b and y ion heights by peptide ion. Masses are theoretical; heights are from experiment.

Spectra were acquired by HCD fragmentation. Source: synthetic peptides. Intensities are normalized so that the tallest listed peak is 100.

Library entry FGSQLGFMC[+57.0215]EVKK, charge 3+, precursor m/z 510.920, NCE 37
147.113	75	y1
205.097	68	b2
275.208	53	y2
292.129	7	b3
332.178	6	y5^2+
374.276	29	y3
420.188	19	b4
471.233	10	y7^2+
499.744	20	y8^2+
503.319	21	y4
556.286	15	y9^2+
590.293	8	b6
663.349	95	y5
794.390	74	y6
941.458	29	y7
998.480	100	y8
1111.564	34	y9

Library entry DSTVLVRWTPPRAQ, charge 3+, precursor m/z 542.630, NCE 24
147.076	3	y1
203.066	9	b2
284.664	10	y5^2+
304.114	6	b3
335.188	1	y6^2+
386.222	1	b7^2+
403.182	4	b4
471.267	5	y4
479.261	1	b8^2+
506.278	7	y8^2+
516.266	2	b5
529.785	3	b9^2+
555.812	30	y9^2+
568.320	34	y5
612.354	100	y10^2+
615.335	1	b6
661.888	73	y11^2+
669.368	2	y6
712.412	40	y12^2+
740.407	1	b13^2+
755.928	1	y13^2+
771.436	1	b7
855.447	2	y7
957.515	1	b8
1058.563	1	b9

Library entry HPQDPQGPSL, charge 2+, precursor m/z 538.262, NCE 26
110.071	2	immonium H
132.102	8	y1
219.134	6	y2
235.119	10	b2
316.187	63	y3
352.162	6	b6^2+
363.178	4	b3
373.208	55	y4
380.672	21	b7^2+
429.199	8	b8^2+
472.715	10	b9^2+
478.204	34	b4
501.267	1	y5
575.257	4	b5
598.320	16	y6
703.316	91	b6
713.346	2	y7
760.337	100	b7
938.458	1	y9
944.422	15	b9

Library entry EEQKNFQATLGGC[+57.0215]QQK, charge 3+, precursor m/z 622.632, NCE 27
147.113	3	y1
259.092	4	b2
275.171	3	y2
282.134	1	y4^2+
310.645	1	y5^2+
339.155	2	y6^2+
387.151	2	b3
395.697	8	y7^2+
403.230	1	y3
446.221	3	y8^2+
452.712	4	b7^2+
481.740	1	y9^2+
488.230	4	b8^2+
515.246	1	b4
538.754	5	b9^2+
545.769	1	y10^2+
563.261	2	y4
595.296	1	b10^2+
619.303	1	y11^2+
620.282	18	y5
623.807	1	b11^2+
629.289	2	b5
652.318	1	b12^2+
677.304	100	y6
740.372	2	y13^2+
776.357	2	b6
790.388	28	y7
804.402	3	y14^2+
860.391	1	b15^2+
868.923	1	y15^2+
891.435	18	y8
904.416	2	b7
962.472	12	y9
975.453	3	b8
1076.501	3	b9
1090.531	1	y10

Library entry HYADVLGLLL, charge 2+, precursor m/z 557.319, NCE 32
132.102	22	y1
245.186	38	y2
301.130	11	b2
378.687	8	b7^2+
586.262	26	b5
756.367	100	b7
869.452	72	b8

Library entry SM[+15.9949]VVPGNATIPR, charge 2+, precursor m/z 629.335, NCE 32
175.119	1	y1
235.075	46	b2
272.172	5	y2
334.143	45	b3
385.256	1	y3
413.233	4	y8^2+
433.212	5	b4
462.767	1	y9^2+
486.303	1	y4
557.341	1	y5
671.383	1	y6
728.405	3	y7
825.458	100	y8
924.526	11	y9
1023.595	10	y10

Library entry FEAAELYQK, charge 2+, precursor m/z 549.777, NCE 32
147.113	26	y1
275.171	19	y2
277.118	72	b2
348.155	17	b3
438.235	26	y3
551.319	21	y4
661.319	3	b6
680.361	21	y5
751.398	30	y6
822.436	100	y7
951.478	25	y8

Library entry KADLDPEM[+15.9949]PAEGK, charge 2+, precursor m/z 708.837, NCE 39
147.113	15	y1
200.139	12	b2
204.134	56	y2
315.166	60	b3
333.177	23	y3
404.214	16	y4
428.250	9	b4
458.708	5	b8^2+
501.267	100	y5
543.277	51	b5
607.274	15	b11^2+
640.330	2	b6
648.302	8	y6
769.373	23	b7
874.398	24	y8
916.408	15	b8
989.424	2	y9

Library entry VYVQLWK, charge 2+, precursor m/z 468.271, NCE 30
147.113	10	y1
263.139	36	b2
333.192	35	y2
337.205	2	y5^2+
362.207	2	b3
418.737	2	y6^2+
446.276	24	y3
490.266	1	b4
574.335	23	y4
603.350	1	b5
673.403	100	y5
836.466	58	y6